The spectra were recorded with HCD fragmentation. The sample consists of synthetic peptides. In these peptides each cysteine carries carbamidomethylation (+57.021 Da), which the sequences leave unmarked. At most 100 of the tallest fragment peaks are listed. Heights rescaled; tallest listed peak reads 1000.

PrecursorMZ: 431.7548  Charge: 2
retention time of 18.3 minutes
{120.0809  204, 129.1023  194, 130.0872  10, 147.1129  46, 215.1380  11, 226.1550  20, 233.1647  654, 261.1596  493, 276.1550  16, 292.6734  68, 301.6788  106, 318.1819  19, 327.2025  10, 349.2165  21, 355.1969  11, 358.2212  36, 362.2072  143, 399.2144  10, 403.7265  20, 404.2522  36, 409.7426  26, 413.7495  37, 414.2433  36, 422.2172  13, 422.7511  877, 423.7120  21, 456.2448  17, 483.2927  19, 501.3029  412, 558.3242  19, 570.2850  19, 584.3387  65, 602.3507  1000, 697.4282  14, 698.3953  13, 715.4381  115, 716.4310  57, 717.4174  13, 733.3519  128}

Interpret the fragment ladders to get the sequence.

In neutral form, the 2+ precursor at m/z 431.7548 has a mass of 861.495 Da.

The y ions, taken from the C-terminus, build up from water plus a proton (19.018):
y1 147.1129: +128.0951 = K
y2 276.1550: +129.0421 = E
y3 404.2522: +128.0972 = K
y4 501.3029: +97.0507 = P
y5 602.3507: +101.0478 = T
y6 715.4381: +113.0874 = L/I
Taking the last y ion from MH+ leaves 147.06 = F

b series, N-terminal end first, starting from the mass of a proton (1.007):
b2 261.1596: +260.1523 = maybe F + L/I; order not shown
b3 362.2072: +101.0476 = T

Matched peptide: FLTPKEK. Calculated mass: 861.496 Da. The mass differences alone cannot distinguish L from I.

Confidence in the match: very strong
Labelled peaks:
m/z 147.1129: y1+
m/z 276.1550: y2+
m/z 404.2522: y3+
m/z 501.3029: y4+
m/z 602.3507: y5+
m/z 301.6788: y5++
m/z 715.4381: y6+
m/z 358.2212: y6++
m/z 261.1596: b2+
m/z 362.2072: b3+
m/z 129.1023: y1-H2O+
m/z 130.0872: y1-NH3+
m/z 483.2927: y4-H2O+
m/z 584.3387: y5-H2O+
m/z 292.6734: y5-H2O++
m/z 697.4282: y6-H2O+
m/z 349.2165: y6-H2O++
m/z 233.1647: a2+
m/z 422.7511: parent-H2O++
m/z 215.1380: int. LT
m/z 226.1550: int. PK
m/z 327.2025: int. TPK
m/z 355.1969: int. PKE
m/z 456.2448: int. TPKE
m/z 120.0809: F immonium